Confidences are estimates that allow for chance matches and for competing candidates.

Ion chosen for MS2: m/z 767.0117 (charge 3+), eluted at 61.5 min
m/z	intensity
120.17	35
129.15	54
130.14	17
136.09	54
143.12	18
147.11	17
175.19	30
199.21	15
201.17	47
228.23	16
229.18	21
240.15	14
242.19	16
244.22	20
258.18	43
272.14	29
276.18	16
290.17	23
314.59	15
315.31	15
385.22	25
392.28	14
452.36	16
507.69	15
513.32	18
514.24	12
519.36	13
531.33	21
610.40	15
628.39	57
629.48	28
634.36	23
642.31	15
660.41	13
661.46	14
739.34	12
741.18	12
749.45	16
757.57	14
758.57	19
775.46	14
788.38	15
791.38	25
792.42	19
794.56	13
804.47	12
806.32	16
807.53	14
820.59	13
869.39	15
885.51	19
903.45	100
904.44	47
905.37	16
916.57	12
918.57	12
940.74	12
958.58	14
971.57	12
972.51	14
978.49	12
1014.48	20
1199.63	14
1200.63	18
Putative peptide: EC(cam)LQEFLNSFQPGDDKDEK 99%
Mods: carbamidomethylation on C2; Theoretical neutral mass: 2298.0110 Da; Precursor error: +1.0 ppm; Cleavages seen: 10 of 18; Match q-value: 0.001; Protein: EF-hand domain-containing protein (A0A913YI27); Observed mass: 2298.013 Da; Residues the ladder does not order: E1-C2, L3-Q4, F6-Q11, K16-D17
Ions assigned:
ion	m/z
y1 +K	147.11
y2 +E	276.18
y4 +KD	519.36
y5 +D	634.36
y6 +D	749.45
y7 +G	806.32
y8 +P	903.45
y8²⁺	452.36
y14²⁺	820.59
b2 +EC(cam)	290.17
b4 +LQ	531.33
b5 +E	660.41
y1-H2O	129.15
y2-H2O	258.18
y7-H2O	788.38
b2-H2O	272.14
b3-H2O	385.22
b4-H2O	513.32
b5-H2O	642.31
imm F	120.17
y8 M+1	904.44

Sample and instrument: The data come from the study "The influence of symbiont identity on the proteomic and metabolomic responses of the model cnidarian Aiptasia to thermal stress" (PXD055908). The sample was taken from Exaiptasia diaphana. Conditions of this sample: material: host tissue fraction (symbionts removed). Protease for the digest: trypsin. Fragmentation was carried out by HCD, with Orbitrap Fusion Lumos as the instrument. MS2 resolution: low (0.5 m/z tolerance).